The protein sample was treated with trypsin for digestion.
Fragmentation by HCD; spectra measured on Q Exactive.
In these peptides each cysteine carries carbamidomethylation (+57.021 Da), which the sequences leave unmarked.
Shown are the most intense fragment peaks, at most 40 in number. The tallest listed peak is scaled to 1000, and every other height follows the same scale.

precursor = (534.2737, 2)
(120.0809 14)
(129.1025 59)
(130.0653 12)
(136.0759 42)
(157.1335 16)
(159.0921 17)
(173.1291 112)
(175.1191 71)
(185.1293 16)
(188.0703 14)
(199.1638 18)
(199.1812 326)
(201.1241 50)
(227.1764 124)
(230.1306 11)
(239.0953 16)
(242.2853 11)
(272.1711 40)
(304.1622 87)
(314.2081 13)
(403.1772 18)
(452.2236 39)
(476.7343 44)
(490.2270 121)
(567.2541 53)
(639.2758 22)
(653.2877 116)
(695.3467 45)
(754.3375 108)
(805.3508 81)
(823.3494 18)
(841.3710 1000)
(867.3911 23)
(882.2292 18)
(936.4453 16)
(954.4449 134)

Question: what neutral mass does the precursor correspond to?
Computed: 1066.533 Da. Method: (m/z − 1.00728) × 2.

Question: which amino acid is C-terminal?
Arginine, i.e. R.

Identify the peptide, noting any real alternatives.
ILSTYGEER
Estimated probability: 0.99
Alternatives: n/a

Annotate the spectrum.
136.0759 is immonium Y, 173.1291 is internal-LS-CO, 175.1191 is y1, 199.1812 is a2, 201.1241 is internal-LS, 227.1764 is b2, 304.1622 is y2, 314.2081 is b3, 490.2270 is y4, 653.2877 is y5, 754.3375 is y6, 841.3710 is y7, 936.4453 is y8-H2O